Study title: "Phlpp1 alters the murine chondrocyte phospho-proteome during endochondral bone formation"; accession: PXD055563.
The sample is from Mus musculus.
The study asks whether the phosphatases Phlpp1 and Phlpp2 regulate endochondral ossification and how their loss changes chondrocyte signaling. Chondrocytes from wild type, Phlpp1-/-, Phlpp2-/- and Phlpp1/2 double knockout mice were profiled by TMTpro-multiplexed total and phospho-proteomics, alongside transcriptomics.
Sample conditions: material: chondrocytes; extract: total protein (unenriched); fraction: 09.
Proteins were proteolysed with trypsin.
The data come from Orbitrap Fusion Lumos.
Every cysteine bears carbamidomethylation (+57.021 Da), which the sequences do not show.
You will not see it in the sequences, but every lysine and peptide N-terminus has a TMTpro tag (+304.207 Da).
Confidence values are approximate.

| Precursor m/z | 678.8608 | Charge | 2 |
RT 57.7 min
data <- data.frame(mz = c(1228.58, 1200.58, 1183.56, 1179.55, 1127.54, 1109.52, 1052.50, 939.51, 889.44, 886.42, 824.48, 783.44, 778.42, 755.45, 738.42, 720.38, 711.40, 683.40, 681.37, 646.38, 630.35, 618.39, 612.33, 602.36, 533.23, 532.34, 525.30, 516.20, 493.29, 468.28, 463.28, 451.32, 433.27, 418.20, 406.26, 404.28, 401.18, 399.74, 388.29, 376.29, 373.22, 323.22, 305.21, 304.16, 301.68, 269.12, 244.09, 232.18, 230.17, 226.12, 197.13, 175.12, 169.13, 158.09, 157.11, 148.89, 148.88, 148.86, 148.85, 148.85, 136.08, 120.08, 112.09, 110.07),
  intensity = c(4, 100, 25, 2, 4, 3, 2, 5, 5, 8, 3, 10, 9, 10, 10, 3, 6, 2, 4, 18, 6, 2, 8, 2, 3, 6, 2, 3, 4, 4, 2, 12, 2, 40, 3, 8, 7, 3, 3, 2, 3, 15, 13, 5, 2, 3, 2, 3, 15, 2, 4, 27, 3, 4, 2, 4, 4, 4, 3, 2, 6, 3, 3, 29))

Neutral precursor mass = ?
By the relation M = (m/z − 1.00728) × 2, M is 1355.707 Da.

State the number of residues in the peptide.
Its length is 9 residues.

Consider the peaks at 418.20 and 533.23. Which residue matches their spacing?
Gap: 115.03 | Match: aspartate (D) | Residue mass: 115.03

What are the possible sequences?
1. YGSVLDNER (confidence 99%)

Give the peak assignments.
112.09  immonium R-NH3
136.08  immonium Y
157.11  y1-H2O
158.09  y1-NH3
175.12  y1
304.16  y2
305.21  whole tag
401.18  y3-NH3
418.20  y3
468.28  b1
516.20  y4-NH3
525.30  b2
533.23  y4
612.33  b3
683.40  a4
711.40  b4
824.48  b5
889.44  y8
939.51  b6